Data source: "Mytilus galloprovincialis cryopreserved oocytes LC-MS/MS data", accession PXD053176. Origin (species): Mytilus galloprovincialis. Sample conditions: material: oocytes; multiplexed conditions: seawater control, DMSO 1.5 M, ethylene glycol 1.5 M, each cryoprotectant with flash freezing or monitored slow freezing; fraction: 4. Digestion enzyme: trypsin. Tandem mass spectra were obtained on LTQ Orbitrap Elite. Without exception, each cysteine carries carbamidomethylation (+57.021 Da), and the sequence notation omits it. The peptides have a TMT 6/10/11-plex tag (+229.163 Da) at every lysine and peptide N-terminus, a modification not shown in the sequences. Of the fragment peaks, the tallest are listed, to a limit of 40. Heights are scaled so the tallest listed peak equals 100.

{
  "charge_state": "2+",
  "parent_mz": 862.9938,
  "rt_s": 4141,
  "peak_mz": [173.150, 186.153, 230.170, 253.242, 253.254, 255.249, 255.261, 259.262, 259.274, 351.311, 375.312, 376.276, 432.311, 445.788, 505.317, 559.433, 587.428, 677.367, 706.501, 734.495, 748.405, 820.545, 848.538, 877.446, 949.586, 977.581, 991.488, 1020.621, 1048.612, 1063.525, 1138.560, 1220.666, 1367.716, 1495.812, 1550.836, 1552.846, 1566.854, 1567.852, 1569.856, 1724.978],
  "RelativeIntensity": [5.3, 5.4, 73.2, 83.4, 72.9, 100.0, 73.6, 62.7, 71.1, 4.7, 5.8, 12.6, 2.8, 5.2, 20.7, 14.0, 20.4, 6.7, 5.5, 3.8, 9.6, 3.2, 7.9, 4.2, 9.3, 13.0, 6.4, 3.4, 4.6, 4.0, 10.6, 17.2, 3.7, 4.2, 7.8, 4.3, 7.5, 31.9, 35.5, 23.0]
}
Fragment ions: y1 +K = 376.28 | y2 +E = 505.32 | y4 +GD = 677.37 | y5 +A = 748.41 | y6 +E = 877.45 | y7 +N = 991.49 | y8 +F = 1138.56 | b1 +K = 587.43 | b2 +F = 734.50 | b3 +N = 848.54 | b4 +E = 977.58 | b5 +A = 1048.61 | b7 +GD = 1220.67 | a1 = 559.43 | a2 = 706.50 | a3 = 820.55 | a4 = 949.59 | a5 = 1020.62 | p = 1724.98 | whole tag = 230.17
Best candidate: KFNEAGDEK [high]
Modifications: only the fixed ones; Molecular formula: C68[13C]12H128N15[15N]3O23; Mass error: +1.0 ppm; Share of listed intensity explained: 31%; Bonds covered: 7 of 8; Protein match: ATP synthase subunit alpha (MGAL_10B056553, A0A8B6CRC1); Protein positions: 229-237; Species: Mytilus galloprovincialis; Observed mass: 1723.973 Da